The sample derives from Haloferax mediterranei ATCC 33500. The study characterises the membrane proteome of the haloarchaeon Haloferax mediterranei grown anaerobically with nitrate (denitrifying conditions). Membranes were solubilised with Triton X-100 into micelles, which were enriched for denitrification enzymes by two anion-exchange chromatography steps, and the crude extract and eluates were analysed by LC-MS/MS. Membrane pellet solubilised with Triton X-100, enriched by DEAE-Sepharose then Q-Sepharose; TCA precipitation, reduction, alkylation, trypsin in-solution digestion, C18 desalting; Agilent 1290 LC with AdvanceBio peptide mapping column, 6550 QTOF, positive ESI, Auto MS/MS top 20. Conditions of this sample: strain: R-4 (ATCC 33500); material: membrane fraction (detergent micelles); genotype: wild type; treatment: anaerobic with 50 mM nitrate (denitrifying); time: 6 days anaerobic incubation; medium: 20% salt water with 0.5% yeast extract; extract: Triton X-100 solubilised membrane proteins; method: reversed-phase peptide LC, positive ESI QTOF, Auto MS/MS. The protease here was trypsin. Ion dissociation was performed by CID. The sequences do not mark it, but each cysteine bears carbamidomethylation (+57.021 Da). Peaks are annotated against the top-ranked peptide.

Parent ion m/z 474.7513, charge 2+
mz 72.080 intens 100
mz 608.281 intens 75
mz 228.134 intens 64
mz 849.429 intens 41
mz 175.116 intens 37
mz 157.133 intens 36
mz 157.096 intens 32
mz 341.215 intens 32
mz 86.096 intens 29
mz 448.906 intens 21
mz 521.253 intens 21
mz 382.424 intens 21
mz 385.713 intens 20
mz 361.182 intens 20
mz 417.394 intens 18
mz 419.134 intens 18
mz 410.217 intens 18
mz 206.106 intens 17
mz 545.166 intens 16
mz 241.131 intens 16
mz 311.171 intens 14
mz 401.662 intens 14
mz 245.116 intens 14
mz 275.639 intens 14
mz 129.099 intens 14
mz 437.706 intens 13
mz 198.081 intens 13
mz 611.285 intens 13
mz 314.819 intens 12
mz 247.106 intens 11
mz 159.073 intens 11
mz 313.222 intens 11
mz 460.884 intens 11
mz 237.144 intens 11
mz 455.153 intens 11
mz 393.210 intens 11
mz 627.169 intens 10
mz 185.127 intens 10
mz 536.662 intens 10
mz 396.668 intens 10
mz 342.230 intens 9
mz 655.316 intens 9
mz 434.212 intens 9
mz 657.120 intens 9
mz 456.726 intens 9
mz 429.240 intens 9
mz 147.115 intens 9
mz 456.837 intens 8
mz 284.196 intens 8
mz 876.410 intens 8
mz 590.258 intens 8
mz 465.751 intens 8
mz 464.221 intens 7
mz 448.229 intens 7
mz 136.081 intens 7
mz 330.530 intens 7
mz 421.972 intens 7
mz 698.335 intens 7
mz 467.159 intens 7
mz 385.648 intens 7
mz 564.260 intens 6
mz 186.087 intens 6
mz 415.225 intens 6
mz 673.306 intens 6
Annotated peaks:
- y1 +R, 175.116
- y4 +GMT, 464.221
- y5 +G, 521.253
- y6 +S, 608.281
- y7^2+ +L, 361.182
- y9 +GA, 849.429
- b2 +VG, 157.096
- b3 +A, 228.134
- b4 +L, 341.215
- y6-H2O, 590.258
- b8-H2O, 655.316
- a2, 129.099
- a4, 313.222
- precursor-H2O^2+, 465.751
- int AL-CO, 157.133
- int AL, 185.127
- immonium V, 72.080
- immonium L/I, 86.096
Ranked matches: {"VGALSGGMTR": "firm"}
Modifications: none
Formula: C38H69N13O13S
Theoretical neutral mass: 947.4859 Da
Precursor error: +2.3 ppm
Matched intensity: 52%
Bonds covered: 7 of 9
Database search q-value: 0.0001
Protein's organism: Haloferax mediterranei
Stretches of unproven order: G7-T9